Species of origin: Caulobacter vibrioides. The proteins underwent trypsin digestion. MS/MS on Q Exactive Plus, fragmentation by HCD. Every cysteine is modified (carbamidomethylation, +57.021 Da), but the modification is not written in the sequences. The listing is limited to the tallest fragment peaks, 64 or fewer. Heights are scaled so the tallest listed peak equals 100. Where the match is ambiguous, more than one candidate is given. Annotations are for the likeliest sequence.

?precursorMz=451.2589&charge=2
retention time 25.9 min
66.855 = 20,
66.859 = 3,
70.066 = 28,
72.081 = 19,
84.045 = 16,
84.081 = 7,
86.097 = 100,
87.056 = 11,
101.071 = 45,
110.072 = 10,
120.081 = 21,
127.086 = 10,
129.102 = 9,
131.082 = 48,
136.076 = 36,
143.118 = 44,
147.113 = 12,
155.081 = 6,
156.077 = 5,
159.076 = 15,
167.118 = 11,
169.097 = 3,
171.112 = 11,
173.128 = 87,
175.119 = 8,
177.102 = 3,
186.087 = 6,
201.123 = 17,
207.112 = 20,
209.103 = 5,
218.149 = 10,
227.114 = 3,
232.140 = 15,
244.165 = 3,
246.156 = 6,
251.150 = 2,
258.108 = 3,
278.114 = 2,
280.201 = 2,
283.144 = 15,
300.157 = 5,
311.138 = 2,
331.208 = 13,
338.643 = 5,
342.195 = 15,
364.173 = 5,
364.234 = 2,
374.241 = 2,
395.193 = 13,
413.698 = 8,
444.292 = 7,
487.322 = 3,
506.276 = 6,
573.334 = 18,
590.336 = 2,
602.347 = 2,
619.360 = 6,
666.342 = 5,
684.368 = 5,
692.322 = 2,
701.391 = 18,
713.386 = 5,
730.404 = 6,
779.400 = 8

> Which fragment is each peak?
175.119 = y1 +R, 232.140 = y2 +G, 331.208 = y3 +V, 444.292 = y4 +I, 573.334 = y5 +E, 701.391 = y6 +Q, 201.123 = b2 +SL, 684.368 = y6-NH3, 342.195 = y6-H2O++, 173.128 = a2, 72.081 = V immonium, 84.045 = E-H2O immonium, 86.097 = L/I immonium, 101.071 = Q immonium

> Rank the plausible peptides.
SLQEIVGR (confidence 99%)
Looks chimeric with: GLQDLGVAK, charge 2, m/z 450.76; its peaks: 147.113 = y1, 171.112 = b2, 218.149 = y2, 374.241 = y4, 487.322 = y5, 602.347 = y6, 730.404 = y7